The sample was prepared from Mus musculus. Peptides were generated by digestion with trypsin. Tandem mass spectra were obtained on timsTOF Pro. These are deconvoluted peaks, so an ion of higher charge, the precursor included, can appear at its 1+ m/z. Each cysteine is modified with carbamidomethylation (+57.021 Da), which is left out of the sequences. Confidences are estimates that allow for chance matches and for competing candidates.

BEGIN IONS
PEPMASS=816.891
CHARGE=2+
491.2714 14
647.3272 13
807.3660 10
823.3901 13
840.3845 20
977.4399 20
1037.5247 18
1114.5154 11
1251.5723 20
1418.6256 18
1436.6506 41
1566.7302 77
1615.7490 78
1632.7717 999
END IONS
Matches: {"PVANHQYNIEYER": "good"}
Calculated monoisotopic mass: 1631.7692 Da
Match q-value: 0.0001
Ion assignments: 1632.77 is p; 1436.65 is y11; 1251.57 is y9; 1037.52 is b9; 1418.63 is y11-H2O; 823.39 is y6; 647.33 is b6; 1114.52 is y8